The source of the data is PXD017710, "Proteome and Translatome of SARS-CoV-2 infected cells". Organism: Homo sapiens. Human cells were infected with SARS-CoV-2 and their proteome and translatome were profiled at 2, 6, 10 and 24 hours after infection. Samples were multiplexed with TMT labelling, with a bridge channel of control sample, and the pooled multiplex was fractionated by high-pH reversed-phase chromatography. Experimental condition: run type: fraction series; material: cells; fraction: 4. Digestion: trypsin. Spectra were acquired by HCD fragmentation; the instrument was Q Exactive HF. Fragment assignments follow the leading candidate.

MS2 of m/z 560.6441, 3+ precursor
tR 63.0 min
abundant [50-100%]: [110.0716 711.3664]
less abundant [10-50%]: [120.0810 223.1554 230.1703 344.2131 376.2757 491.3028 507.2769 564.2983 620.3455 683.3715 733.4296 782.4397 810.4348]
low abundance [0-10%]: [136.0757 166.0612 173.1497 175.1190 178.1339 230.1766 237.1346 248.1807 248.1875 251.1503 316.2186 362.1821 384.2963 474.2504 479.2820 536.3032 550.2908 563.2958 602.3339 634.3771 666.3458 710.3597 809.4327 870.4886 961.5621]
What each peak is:
376.2757,y1 +K[TMT6plex]
491.3028,y2 +D
620.3455,y3 +E
733.4296,y4 +I
870.4886,y5 +H
344.2131,b1 +[TMT6plex]-N
507.2769,b2 +Y
564.2983,b3 +G
711.3664,b4 +F
810.4348,b5 +V
474.2504,b6++ +H
602.3339,y3-H2O
316.2186,a1
479.2820,a2
536.3032,a3
683.3715,a4
782.4397,a5
223.1554,int HI-CO
237.1346,int VH
251.1503,int HI
110.0716,immonium H
120.0810,immonium F
136.0757,immonium Y
230.1703,tag ion
Matches:
* [TMT6plex]-NYGFVHIEDK[TMT6plex] (very high, 99%)
PTMs: a TMT 6/10/11-plex tag on the N-terminus and a TMT 6/10/11-plex tag on K10
Monoisotopic mass: 1678.9085 Da
Explained intensity: 93%
Bonds covered: 9 of 9
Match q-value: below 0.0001
Order not shown by the fragments: none